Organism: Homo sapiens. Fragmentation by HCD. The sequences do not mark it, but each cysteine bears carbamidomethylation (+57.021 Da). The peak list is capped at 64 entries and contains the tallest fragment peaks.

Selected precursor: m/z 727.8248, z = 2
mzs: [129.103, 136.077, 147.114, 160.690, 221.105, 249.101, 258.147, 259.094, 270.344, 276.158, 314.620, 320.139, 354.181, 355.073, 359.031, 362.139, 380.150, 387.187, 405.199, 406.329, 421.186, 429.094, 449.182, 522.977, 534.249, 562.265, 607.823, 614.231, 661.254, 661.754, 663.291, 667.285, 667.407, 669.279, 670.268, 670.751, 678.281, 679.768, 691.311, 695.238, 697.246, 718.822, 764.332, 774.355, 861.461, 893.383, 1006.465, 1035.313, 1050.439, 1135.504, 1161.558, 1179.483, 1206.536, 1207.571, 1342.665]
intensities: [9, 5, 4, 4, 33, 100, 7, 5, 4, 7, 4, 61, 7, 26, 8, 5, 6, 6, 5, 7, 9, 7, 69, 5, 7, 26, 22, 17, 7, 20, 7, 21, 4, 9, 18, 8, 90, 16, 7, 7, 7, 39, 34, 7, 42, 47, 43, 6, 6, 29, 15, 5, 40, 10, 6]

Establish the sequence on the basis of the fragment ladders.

Precursor neutral mass is 1453.635 Da (m/z 727.8248, charge state 2+).

The y-ion series, read from the C-terminus, with a start of 19.018 (water plus a proton):
y1 147.114: +128.096 = K
y2 276.158: +129.044 = E
y3 405.199: +129.041 = E
y4 534.249: +129.050 = E
y5 663.291: +129.042 = E
y6 764.332: +101.041 = T
y7 893.383: +129.051 = E
y8 1006.465: +113.082 = L/I
y9 1135.504: +129.039 = E
y10 1206.536: +71.032 = A
Whole peptide (MH+) minus the last y ion: 248.11 = a mass that would fit F + T

The b series goes from the N-terminus, and its starting value is a proton (1.007):
b2 249.101: +248.094 = a mass that would fit M(+15.99) + T
b3 320.139: +71.038 = A
b4 449.182: +129.043 = E
b5 562.265: +113.083 = L/I
b6 691.311: +129.046 = E
b? 1050.439: +359.128 = an unresolved gap
b? 1179.483: +129.044 = E
Step from the final b ion to the whole peptide (MH+ - H2O): 257.15 = a mass that would fit E + K, or R + T

Partial sequence: <248.094>AELETEEEEK. L is written for L/I.

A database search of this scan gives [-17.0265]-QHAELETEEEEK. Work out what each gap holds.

- [-17.0265]-QH: calculated 248.091, observed 248.094
Total: 1453.621 Da calculated, 1453.635 Da from the precursor.

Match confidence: 99%
Annotated peaks: 249.101: b2; 449.182: b4; 320.139: b3; 893.383: y7; 1006.465: y8; 1206.536: y10; 718.822: p-H2O++; 764.332: y6; 221.105: a2; 1135.504: y9; 562.265: b5; 421.186: a4; 129.103: y1-H2O; 774.355: b7-H2O; 276.158: y2; 663.291: y5; 258.147: y2-H2O; 534.249: y4; 691.311: b6; 387.187: y3-H2O; 1050.439: b9; 405.199: y3; 1179.483: b10; 259.094: int(EE); 147.114: y1